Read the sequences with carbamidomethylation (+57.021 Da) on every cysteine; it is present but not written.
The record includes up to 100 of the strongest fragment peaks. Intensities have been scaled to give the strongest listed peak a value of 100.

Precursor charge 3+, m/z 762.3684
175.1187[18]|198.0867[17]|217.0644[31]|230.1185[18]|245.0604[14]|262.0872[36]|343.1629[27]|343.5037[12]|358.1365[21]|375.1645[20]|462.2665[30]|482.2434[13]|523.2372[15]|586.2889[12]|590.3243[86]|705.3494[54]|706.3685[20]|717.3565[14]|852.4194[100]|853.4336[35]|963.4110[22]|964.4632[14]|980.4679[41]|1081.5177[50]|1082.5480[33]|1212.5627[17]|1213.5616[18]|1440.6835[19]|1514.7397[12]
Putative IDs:
1. M[Oxidation]NLNDIKDLMTQFDQSSLR (confidence 99%)
Modified residues: oxidation on M1
Calculated monoisotopic mass: 2284.0828 Da
Error: +0.3 ppm
Cleavages seen: 11 of 18
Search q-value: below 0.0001
From protein: Biotin carboxyl carrier protein of acetyl-CoA carboxylase (accB, A0A0H2ZN18)
Protein positions: 1-19
Stretches of unproven order: M1-N2, N4-K7, D8-L9, S16-L18
Fragment annotation: y1 (175.12), y4 (462.27), y5 (590.32), y6 (705.35), y7 (852.42), y8 (980.47), y9 (1081.52), y10 (1212.56), y12 (1440.68), b2 (262.09), b3 (375.16), b2-CH4SO (198.09), b2-NH3 (245.06), b3-NH3 (358.14), int LND (343.16), y10 M+1 (1213.56)

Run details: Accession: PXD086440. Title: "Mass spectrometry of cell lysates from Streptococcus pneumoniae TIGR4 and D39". Species listed for the study: Streptococcus pneumoniae TIGR4 and Streptococcus pneumoniae D39. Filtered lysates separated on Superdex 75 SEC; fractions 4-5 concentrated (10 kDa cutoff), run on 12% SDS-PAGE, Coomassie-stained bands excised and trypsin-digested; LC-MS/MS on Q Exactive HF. Conditions of this sample: strain: TIGR4; genotype: wild type; material: cell lysate; extract: size-exclusion fractions 4-5, >10 kDa, SDS-PAGE band. Proteins were proteolysed with trypsin. MS/MS acquired on Q Exactive HF.